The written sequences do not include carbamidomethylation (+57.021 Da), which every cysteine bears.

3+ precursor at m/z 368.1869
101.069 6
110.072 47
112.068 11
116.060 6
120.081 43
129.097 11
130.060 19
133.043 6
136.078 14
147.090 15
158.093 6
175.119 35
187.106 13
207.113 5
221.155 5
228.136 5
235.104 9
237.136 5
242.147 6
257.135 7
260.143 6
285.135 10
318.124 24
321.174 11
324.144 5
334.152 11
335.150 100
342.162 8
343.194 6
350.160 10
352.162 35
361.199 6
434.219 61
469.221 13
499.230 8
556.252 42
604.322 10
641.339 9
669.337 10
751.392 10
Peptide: DVHFGLVCR
ID confidence: 99%
Modifications: only the fixed ones
Calculated mass: 1101.5389 Da
Precursor error: -0.1 ppm
Cleavages seen: 6 of 8
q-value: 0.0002
Species: Homo sapiens
Precursor neutral mass: 1101.539 Da
Cleavage: one end was not made by the enzyme
Peak labels:
ion	m/z
y1	175.12
y2	335.15
y3	434.22
y5	604.32
y6	751.39
b3	352.16
b4	499.23
b5	556.25
b6	669.34
y1-NH3	158.09
y2-NH3	318.12
b3-H2O	334.15
a2	187.11
a6	641.34
internal VH	237.14
internal HF	285.14
imm(H)	110.07
imm(F)	120.08
imm(C(cam))	133.04

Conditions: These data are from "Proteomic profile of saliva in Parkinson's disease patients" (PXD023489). The specimen is from Homo sapiens. Recorded for this sample: material: saliva. Proteins were subjected to digestion with trypsin. Instrument | Q Exactive.